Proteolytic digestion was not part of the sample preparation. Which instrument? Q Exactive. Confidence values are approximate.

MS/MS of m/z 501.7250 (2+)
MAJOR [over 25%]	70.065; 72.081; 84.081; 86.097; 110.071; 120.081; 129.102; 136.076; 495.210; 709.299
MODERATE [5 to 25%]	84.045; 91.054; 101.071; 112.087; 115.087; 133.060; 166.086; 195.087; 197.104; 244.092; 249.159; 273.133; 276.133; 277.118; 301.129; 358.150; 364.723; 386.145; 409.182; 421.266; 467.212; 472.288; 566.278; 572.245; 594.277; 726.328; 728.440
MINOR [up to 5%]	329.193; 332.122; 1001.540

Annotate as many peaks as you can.
166.086 [y1 +F] | 301.129 [b2 +HY] | 358.150 [b3 +G] | 495.210 [b4 +H] | 594.277 [b5 +V] | 709.299 [b6 +D] | 276.133 [y2-H2O] | 277.118 [y2-NH3] | 273.133 [a2] | 467.212 [a4] | 195.087 [int. GH] | 244.092 [int. DQ] | 409.182 [int. GHVD] | 72.081 [immonium V] | 84.045 [immonium Q-NH3] | 101.071 [immonium Q] | 110.071 [immonium H] | 120.081 [immonium F] | 136.076 [immonium Y]

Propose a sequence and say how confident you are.
HYGHVDQF [confident]

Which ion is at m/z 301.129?
That's b2 at m/z 301.129, in other words the first 2 residues (HY), charge 1+.

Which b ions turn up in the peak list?
b2, b3, b4, b5 and b6.